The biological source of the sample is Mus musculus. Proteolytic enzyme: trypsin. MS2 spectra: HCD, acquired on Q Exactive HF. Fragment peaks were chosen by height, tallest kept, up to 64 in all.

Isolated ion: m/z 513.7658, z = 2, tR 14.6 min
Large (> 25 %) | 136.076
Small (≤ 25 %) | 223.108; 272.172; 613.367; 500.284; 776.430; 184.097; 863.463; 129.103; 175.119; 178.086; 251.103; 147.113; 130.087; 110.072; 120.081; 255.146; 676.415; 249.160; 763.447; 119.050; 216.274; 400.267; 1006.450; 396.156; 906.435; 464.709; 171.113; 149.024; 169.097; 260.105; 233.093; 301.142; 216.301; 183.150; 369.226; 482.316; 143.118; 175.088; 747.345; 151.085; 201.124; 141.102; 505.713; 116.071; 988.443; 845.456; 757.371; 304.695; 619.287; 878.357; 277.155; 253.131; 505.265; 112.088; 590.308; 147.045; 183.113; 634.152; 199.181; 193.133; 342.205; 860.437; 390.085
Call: YSYLK[Succinyl]PR 0.99
Mods: succinylation on K5
Calculated mass: 1025.5182 Da
Mass error: -1.1 ppm
Explained intensity: 62%
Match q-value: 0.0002
From protein: ATP synthase F(0) complex subunit e, mitochondrial (Atp5me, Q06185)
Protein positions: 30-36
Species: Mus musculus
Measured neutral mass: 1025.517 Da
Residues the ladder does not order: none
Assignments:
R-17 immonium	112.088
Y immonium	136.076
y1	175.119
a2	223.108
b2-18	233.093
internal-YL-28	249.160
b2	251.103
y2-17	255.146
y2	272.172
internal-YL	277.155
internal-LK[Succinyl]	342.205
b3-18	396.156
y3	500.284
internal-YLK[Succinyl]	505.265
y4	613.367
y5	776.430
y6-18	845.456
y6	863.463